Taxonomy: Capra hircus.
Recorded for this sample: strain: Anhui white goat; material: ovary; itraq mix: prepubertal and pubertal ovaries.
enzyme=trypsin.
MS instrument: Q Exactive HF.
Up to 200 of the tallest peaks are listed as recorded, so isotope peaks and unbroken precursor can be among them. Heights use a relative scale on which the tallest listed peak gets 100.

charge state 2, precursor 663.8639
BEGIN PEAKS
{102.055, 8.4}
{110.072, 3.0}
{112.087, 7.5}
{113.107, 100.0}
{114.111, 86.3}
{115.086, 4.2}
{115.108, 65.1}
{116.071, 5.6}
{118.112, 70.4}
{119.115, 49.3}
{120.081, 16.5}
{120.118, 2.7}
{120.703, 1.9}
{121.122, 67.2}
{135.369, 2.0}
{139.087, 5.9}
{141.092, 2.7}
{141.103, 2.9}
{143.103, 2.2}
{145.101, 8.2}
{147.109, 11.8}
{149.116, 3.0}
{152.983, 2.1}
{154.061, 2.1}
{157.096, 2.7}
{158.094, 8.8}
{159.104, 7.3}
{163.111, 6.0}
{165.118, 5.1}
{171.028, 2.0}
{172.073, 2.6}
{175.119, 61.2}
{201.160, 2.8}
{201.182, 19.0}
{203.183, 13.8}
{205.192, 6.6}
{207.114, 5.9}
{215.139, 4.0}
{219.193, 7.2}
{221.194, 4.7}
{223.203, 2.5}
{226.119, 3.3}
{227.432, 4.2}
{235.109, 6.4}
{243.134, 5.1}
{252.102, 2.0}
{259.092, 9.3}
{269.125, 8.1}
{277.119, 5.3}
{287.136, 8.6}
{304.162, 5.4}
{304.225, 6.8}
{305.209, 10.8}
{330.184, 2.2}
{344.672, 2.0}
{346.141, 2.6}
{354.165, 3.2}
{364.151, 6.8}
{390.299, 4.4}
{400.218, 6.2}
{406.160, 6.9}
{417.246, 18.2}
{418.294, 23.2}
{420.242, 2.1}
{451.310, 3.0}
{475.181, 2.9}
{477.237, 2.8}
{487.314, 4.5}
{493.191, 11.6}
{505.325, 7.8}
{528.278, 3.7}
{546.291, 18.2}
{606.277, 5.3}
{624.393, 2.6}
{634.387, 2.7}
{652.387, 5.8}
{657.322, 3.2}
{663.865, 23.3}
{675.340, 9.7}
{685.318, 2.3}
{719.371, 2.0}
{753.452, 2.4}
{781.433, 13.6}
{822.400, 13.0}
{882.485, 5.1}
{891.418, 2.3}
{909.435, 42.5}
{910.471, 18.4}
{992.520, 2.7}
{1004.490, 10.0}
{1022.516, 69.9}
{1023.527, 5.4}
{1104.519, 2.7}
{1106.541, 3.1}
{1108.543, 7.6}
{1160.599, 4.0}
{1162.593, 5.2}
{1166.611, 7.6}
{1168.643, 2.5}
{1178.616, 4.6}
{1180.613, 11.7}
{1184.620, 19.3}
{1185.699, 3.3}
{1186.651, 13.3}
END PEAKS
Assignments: tag reporter 113.11, tag reporter 114.11, tag reporter 118.11, tag reporter 121.12, tag reporter 115.11, y1 175.12, tag reporter 119.12, y7 909.44, precursor 2+ 663.87, b1 418.29, b5 910.47, y3 417.25, y4 546.29, b4 781.43, y6 822.40, internal SFEE 493.19, y5 675.34, y1-NH3 158.09, y2-NH3 287.14, E immonium 102.06, b2 505.33, R-NH3 immonium 112.09, internal FEE 406.16, internal SFE 364.15, y3-NH3 400.22, b3 652.39, y2 304.16, a5 882.49, b2-H2O 487.31, a1 390.30, y4-H2O 528.28, y5-H2O 657.32, b3-H2O 634.39, tag reporter 120.12, a3 624.39, internal SFE-H2O 346.14, y7-H2O 891.42
Putative peptide: (itraq8)-LSFEEIER [very high, 99%]
Mods: an iTRAQ 8-plex tag on the N-terminus; Theoretical neutral mass: 1325.7134 Da; Precursor error: -0.1 ppm; Precursor neutral mass: 1325.713 Da